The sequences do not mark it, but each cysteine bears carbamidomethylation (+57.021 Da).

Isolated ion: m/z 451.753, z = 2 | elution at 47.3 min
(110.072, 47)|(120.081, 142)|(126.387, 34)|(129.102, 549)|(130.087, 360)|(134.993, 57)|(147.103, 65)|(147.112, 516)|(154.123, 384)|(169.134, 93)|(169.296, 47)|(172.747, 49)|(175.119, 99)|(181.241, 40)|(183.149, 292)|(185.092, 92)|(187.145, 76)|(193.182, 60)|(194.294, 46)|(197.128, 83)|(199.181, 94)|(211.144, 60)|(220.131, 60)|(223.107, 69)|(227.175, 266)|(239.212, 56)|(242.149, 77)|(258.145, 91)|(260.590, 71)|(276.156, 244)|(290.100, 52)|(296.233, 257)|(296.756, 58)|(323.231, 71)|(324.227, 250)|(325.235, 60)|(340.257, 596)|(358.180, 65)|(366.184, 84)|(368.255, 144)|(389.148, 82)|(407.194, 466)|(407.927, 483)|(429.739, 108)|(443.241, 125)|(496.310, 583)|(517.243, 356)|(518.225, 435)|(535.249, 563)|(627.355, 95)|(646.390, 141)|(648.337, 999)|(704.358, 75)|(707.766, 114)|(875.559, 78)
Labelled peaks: 129.102 = y1-H2O+, 130.087 = y1-NH3+, 147.112 = y1+, 227.175 = a2+, 242.149 = internal IQ, 258.145 = y2-H2O+, 276.156 = y2+, 340.257 = a3+, 368.255 = b3+, 389.148 = internal QME, 407.194 = y3+, 443.241 = prec-NH3++, 496.310 = b4+, 517.243 = y4-H2O+, 518.225 = y4-NH3+, 535.249 = y4+, 627.355 = b5+, 648.337 = y5+
Top hit: (+42.01)-VLIQMEK
Assignment confidence: 99%
Next best: -
Modifications: acetylation on the N-terminus | Cleavages seen: 5 of 6 | Protein: Cerebellin-1 (CBLN1, P23435) | Observed mass: 901.491 Da | Order taken from the database: V1-L2

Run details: The biological material was derived from Homo sapiens. The spectra were recorded with HCD fragmentation.